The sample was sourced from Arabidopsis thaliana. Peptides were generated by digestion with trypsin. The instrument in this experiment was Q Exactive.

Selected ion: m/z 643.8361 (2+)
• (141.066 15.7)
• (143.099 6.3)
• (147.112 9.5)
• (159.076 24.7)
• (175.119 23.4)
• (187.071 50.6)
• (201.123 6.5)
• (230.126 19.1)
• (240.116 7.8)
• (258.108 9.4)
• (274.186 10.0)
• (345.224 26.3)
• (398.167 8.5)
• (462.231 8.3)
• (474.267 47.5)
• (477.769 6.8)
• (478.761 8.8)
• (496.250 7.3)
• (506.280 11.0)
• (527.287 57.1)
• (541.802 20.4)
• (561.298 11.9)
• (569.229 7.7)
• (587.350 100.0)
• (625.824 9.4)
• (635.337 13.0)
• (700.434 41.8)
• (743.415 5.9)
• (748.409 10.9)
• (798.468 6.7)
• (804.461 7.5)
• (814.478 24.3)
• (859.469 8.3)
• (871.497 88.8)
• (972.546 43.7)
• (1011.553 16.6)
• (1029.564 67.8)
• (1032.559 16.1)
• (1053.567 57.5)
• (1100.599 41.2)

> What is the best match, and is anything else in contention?
GEAGTGNIIEAVR (confident, 99%)

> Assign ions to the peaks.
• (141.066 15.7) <?>
• (143.099 6.3) <?>
• (147.112 9.5) <?>
• (159.076 24.7) <a2>
• (175.119 23.4) <y1>
• (187.071 50.6) <b2>
• (201.123 6.5) <?>
• (230.126 19.1) <?>
• (240.116 7.8) <?>
• (258.108 9.4) <b3>
• (274.186 10.0) <y2>
• (345.224 26.3) <y3>
• (398.167 8.5) <b5-18>
• (462.231 8.3) <?>
• (474.267 47.5) <y4>
• (477.769 6.8) <y9-18^2>
• (478.761 8.8) <?>
• (496.250 7.3) <?>
• (506.280 11.0) <y10-18^2>
• (527.287 57.1) <?>
• (541.802 20.4) <y11-18^2>
• (561.298 11.9) <?>
• (569.229 7.7) <b7-18>
• (587.350 100.0) <y5>
• (625.824 9.4) <?>
• (635.337 13.0) <?>
• (700.434 41.8) <y6>
• (743.415 5.9) <?>
• (748.409 10.9) <?>
• (798.468 6.7) <?>
• (804.461 7.5) <?>
• (814.478 24.3) <y7>
• (859.469 8.3) <?>
• (871.497 88.8) <y8>
• (972.546 43.7) <y9>
• (1011.553 16.6) <y10-18>
• (1029.564 67.8) <y10>
• (1032.559 16.1) <?>
• (1053.567 57.5) <?>
• (1100.599 41.2) <y11>

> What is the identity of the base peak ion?
m/z 587.350 is due to y5, that is, the last 5 residues (IEAVR), charge 1+.

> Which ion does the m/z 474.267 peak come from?
m/z 474.267 is identified as y4, representing the last 4 residues (EAVR), charge 1+.